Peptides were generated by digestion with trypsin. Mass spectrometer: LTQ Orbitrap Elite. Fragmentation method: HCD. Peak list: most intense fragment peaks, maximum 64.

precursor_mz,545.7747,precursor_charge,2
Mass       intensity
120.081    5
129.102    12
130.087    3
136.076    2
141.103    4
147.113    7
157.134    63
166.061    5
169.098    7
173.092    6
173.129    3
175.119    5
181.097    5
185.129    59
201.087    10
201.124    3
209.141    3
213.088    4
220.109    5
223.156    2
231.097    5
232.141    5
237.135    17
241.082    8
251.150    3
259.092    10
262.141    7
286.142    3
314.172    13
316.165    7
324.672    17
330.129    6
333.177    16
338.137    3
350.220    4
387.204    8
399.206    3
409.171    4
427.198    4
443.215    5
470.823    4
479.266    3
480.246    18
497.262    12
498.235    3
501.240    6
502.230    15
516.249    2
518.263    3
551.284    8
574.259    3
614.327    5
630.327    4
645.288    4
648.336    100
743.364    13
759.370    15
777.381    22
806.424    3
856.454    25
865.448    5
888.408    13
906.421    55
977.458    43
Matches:
- LAEEPAFADK (99%)
Modifications: none | Formula: C49H75N11O17 | Theoretical neutral mass: 1089.5342 Da | Bonds covered: 9 of 9 | Observed mass: 1089.535 Da | Stretches of unproven order: none
Fragment ions:
immonium F: 120.081
y1-H2O: 129.102
y1-NH3: 130.087
internal-PA-CO: 141.103
y1: 147.113
a2: 157.134
internal-PA: 169.098
internal-AE-CO: 173.092
b2: 185.129
internal-AE: 201.087
internal-EE-CO: 231.097
internal-EE-H2O: 241.082
internal-EE: 259.092
y2: 262.141
b3: 314.172
internal-PAF: 316.165
y6²⁺: 324.672
internal-AEE: 330.129
y3: 333.177
internal-PAFA: 387.204
b4: 443.215
y4: 480.246
internal-PAFAD: 502.230
y5: 551.284
y6-H2O: 630.327
y6: 648.336
y7-H2O: 759.370
y7: 777.381
y8-H2O: 888.408
y8: 906.421
y9: 977.458